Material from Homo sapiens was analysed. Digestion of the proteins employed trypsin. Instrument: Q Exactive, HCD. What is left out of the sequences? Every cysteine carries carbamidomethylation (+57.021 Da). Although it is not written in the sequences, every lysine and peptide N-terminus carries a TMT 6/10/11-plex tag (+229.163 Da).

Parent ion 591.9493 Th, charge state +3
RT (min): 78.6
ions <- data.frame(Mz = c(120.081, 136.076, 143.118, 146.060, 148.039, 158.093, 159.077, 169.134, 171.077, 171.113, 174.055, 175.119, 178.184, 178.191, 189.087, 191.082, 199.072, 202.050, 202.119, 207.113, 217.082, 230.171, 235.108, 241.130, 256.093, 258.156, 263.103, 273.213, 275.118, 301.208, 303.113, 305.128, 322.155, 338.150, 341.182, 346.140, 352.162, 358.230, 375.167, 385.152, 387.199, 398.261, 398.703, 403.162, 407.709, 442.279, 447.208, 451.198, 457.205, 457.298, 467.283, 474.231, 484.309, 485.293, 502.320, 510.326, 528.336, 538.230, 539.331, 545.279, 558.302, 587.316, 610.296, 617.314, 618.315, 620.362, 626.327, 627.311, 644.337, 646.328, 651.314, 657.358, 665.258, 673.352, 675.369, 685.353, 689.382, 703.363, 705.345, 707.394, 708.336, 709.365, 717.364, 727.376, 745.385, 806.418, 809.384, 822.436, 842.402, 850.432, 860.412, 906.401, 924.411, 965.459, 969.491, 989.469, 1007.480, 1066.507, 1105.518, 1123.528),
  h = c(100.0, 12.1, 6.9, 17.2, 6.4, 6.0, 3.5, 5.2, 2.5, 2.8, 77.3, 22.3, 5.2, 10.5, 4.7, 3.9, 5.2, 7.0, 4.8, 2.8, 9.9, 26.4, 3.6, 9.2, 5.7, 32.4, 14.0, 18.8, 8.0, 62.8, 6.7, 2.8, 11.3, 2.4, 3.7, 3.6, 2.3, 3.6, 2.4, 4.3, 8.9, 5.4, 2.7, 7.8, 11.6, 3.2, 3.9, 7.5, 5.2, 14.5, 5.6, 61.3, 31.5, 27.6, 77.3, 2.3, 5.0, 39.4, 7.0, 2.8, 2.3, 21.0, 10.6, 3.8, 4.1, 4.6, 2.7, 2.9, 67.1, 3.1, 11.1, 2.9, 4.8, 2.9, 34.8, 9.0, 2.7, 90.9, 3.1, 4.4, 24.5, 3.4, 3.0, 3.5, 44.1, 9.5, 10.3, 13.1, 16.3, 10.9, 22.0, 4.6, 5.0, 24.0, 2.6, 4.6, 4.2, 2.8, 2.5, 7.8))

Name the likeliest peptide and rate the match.
APSW[+31.9898]FDTGLSEM[+15.9949]R
Reliability: fairly high

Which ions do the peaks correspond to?
y(1) at 175.119, y(2) at 322.155, y(3) at 451.198, y(4) at 538.230, y(5) at 651.314, y(6) at 708.336, y(7) at 809.384, y(8) at 924.411, b(1) at 301.208, b(2) at 398.261, b(3) at 485.293, b(4) at 703.363, b(5) at 850.432, b(6) at 965.459, b(7) at 1066.507, b(8) at 1123.528, y(1)-NH3 at 158.093, y(2)-CH4SO at 258.156, y(2)-NH3 at 305.128, y(3)-CH4SO at 387.199, y(4)-CH4SO at 474.231, y(5)-CH4SO at 587.316, y(6)-CH4SO at 644.337, y(7)-CH4SO at 745.385, y(8)-CH4SO at 860.412, y(8)-H2O at 906.401, y(9)-CH4SO at 1007.480, b(3)-H2O at 467.283, b(4)-H2O at 685.353, b(8)-H2O at 1105.518, a(1) at 273.213, a(3) at 457.298, a(4) at 675.369, a(5) at 822.436, internal-PSW[+31.9898]-H2O at 385.152, internal-PSW[+31.9898] at 403.162, internal-PSW[+31.9898]FD at 665.258, Imm-F at 120.081, tag ion at 230.171

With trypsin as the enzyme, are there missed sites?
Missed sites: 0.

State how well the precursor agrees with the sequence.
m/z calculated: 591.9487. Resulting error: +1.0 ppm.